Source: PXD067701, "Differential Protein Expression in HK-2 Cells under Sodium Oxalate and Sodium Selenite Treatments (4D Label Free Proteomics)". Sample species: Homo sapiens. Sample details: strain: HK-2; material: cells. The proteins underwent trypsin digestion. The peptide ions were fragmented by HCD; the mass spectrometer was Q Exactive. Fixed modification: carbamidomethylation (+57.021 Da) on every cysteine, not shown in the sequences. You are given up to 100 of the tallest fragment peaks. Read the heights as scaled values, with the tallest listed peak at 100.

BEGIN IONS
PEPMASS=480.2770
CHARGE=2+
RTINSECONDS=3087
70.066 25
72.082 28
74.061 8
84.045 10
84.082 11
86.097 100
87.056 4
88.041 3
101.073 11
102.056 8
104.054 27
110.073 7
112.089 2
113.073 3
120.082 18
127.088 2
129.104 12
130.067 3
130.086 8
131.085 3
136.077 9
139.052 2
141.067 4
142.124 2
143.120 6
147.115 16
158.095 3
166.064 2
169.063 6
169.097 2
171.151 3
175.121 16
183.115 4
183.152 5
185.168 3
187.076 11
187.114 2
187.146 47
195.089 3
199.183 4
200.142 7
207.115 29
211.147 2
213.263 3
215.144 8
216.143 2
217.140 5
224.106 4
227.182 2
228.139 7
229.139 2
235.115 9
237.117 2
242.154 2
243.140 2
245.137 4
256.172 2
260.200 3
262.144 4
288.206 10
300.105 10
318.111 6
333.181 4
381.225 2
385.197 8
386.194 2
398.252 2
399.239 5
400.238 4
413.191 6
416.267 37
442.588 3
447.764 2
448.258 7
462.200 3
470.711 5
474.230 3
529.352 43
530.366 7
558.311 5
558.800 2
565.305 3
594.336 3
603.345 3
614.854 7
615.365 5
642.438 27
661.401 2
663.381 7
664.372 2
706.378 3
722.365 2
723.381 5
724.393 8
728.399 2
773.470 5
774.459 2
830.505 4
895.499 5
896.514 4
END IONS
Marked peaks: 175.121 y1, 288.206 y2, 416.267 y3, 529.352 y4, 642.438 y5, 773.470 y6, 830.505 y7, 187.076 b2, 158.095 y1-NH3, 399.239 y3-NH3, 169.063 b2-H2O, 300.105 b3-H2O, 413.191 b4-H2O, 102.056 a1, 84.045 imm E-H2O, 86.097 imm L/I, 101.073 imm Q, 104.054 imm M, 112.089 imm R-NH3
Likeliest peptide: EGMLIQLR
Posterior probability: 99%
Modified residues: none; Calculated mass: 958.5270 Da; Precursor error: +13.0 ppm; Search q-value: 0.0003; Cleavage: one end was not made by the enzyme; Order not fixed by the main ion series: none